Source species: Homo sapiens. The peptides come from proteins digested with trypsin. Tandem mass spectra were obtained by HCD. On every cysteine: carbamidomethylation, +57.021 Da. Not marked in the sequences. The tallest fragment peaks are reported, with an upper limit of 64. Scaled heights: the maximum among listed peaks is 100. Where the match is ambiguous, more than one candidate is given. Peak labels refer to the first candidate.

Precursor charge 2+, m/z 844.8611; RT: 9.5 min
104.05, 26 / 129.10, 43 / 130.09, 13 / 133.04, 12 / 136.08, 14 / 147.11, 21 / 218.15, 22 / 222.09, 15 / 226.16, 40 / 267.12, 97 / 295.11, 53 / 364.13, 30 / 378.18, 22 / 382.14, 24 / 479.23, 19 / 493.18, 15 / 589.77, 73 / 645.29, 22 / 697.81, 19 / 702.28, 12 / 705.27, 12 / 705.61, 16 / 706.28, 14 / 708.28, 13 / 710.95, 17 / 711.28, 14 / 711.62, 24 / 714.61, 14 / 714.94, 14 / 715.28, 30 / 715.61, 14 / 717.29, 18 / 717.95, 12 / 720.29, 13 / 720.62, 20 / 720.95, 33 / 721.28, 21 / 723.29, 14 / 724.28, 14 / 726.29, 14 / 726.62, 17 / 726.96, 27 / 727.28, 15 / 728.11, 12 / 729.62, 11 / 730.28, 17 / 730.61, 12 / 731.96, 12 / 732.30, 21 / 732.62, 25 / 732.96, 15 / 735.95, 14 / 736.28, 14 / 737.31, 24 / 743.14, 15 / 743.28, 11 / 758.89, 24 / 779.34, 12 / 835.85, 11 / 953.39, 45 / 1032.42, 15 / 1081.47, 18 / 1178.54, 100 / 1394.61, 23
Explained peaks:
y1 +K 147.11
y2 +A 218.15
y3 +C 378.18
y4 +T 479.23
y6 +EE 737.31
y8 +SE 953.39
y10 +PK 1178.54
y10²⁺ 589.77
y12 +SE 1394.61
y12²⁺ 697.81
y13²⁺ +Y 779.34
b2 +MY 295.11
b3 +S 382.14
b12²⁺ 736.28
y1-H2O 129.10
y1-NH3 130.09
y6-NH3 720.29
y11-H2O²⁺ 645.29
b3-H2O 364.13
b4-H2O 493.18
b12-H2O²⁺ 727.28
a2 267.12
internal PK 226.16
imm. M 104.05
imm. C(cam) 133.04
imm. Y 136.08
Peptide matches:
- MYSEPKSEEETCAK (99%)
Modifications: only the fixed ones
Elemental formula: C69H109N17O28S2
Mass error: +0.4 ppm
Bond coverage: 10 of 13
Taxon: Homo sapiens
Observed mass: 1687.708 Da